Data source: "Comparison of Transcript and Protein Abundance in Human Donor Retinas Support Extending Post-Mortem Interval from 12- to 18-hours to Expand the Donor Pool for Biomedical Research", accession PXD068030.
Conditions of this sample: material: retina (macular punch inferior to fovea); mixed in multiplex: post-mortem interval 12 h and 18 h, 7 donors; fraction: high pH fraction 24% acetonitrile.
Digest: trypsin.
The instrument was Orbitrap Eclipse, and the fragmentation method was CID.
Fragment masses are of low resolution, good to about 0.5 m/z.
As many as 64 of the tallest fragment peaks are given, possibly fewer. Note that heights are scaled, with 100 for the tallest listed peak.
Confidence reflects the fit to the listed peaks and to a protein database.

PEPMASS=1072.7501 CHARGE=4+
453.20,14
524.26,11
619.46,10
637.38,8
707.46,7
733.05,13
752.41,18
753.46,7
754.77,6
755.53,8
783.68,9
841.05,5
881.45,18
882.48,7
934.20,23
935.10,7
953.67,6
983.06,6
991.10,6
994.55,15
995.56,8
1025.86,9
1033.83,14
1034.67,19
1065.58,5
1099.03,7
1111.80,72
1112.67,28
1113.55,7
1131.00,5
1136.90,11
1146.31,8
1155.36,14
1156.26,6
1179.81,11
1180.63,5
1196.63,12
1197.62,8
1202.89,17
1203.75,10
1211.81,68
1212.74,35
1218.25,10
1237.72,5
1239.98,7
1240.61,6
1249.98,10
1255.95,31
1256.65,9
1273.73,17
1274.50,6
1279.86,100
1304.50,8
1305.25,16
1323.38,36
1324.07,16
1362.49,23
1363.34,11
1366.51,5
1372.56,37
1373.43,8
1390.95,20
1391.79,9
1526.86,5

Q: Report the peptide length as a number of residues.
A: Number of residues: 37.

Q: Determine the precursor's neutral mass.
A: The value is 4286.971 Da, the product of (m/z − 1.00728) and 4.

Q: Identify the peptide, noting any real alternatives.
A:
- (tmtpro)-M(ox)AAISESNINLC(cam)GSHC(cam)GVSIGEDGPSQMALEDLAMFR (confidence 99%)

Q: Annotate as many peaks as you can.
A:
y3: 453.20
y4: 524.26
y5: 637.38
y6: 752.41
y7: 881.45
y8: 994.55
y9: 1065.58
y10: 1196.63
y14++: 783.68
y17++: 934.20
y35+++: 1255.95
y36+++: 1279.86
b4: 707.46
b9: 1237.72
b11++: 733.05
b15++: 953.67
b18++: 1111.80
b19++: 1155.36
b20++: 1211.81
b21++: 1239.98
b23++: 1362.49
b24++: 1390.95
y5-H2O or b9++: 619.46
b16++ or y19++: 1033.83
y25-NH3++ or y25-H2O++: 1324.07
y6 isotope: 753.46
y7 isotope: 882.48
y8 isotope: 995.56
y10 isotope: 1197.62